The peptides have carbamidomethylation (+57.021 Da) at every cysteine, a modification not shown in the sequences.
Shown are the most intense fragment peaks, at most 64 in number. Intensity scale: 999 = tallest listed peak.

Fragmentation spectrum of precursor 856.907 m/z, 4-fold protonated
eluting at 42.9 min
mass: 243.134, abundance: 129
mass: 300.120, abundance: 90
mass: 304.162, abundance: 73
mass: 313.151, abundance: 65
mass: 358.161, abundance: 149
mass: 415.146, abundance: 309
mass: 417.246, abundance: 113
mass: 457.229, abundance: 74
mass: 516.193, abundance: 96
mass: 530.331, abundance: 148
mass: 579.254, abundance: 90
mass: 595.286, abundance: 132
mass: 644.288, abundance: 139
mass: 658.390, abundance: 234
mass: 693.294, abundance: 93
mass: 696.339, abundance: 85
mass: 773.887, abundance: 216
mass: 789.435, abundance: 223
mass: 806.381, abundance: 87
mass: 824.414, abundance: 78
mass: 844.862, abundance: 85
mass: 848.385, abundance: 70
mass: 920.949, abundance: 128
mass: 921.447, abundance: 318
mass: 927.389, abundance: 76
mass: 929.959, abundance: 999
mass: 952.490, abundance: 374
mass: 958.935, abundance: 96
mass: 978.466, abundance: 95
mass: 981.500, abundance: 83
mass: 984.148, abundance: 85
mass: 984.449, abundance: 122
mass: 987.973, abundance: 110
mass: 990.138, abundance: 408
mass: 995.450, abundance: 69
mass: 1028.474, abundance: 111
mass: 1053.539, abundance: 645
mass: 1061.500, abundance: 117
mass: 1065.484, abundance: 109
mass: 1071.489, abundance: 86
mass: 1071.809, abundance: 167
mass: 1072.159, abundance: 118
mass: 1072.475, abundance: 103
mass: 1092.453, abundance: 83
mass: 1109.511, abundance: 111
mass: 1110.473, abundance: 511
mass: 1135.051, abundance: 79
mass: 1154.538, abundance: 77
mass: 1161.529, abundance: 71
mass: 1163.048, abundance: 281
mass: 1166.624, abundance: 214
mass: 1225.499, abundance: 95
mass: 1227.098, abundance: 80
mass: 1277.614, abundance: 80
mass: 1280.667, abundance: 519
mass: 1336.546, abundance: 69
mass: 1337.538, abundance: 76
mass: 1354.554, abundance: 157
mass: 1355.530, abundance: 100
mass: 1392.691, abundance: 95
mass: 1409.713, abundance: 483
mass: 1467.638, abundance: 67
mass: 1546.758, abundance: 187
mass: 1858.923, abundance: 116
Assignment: VLEDPSDDTKGFFDPNTHENLTYMQLLER, 99%
Modified residues: none | Intensity explained: 71% | Bonds covered: 19 of 28 | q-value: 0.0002 | Order not fixed by the main ion series: V1-L2, P5-D8, G11-D14, P15-N16, E28-R29
Fragment matches:
* 304.162 = y2
* 417.246 = y3
* 530.331 = y4
* 658.390 = y5
* 789.435 = y6
* 952.490 = y7
* 1053.539 = y8
* 1166.624 = y9
* 1280.667 = y10
* 1409.713 = y11
* 1546.758 = y12
* 773.887 = y12^2
* 824.414 = y13^2
* 1858.923 = y15
* 929.959 = y15^2
* 1163.048 = y19^2
* 1227.098 = y20^2
* 1277.614 = y21^2
* 990.138 = y25^3
* 1028.474 = y26^3
* 1071.489 = y27^3
* 457.229 = b4
* 1392.691 = y11-NH3
* 920.949 = y15-H2O^2
* 921.447 = y15-NH3^2
* 978.466 = y16-H2O^2
* 1154.538 = y19-NH3^2
* 644.288 = b12-NH3^2
* 243.134 = int LE
* 300.120 = int DPS
* 313.151 = int PNT
* 358.161 = int LED
* 415.146 = int DPSD
* 516.193 = int PSDDT
* 579.254 = int PNTHE
* 693.294 = int PNTHEN

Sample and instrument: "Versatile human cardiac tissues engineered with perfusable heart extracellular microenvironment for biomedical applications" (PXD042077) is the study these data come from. Biological source: Sus scrofa domesticus. The sample: material: decellularized heart extracellular matrix hydrogel. Protease: trypsin. MS instrument: Q Exactive HF | fragmentation: HCD.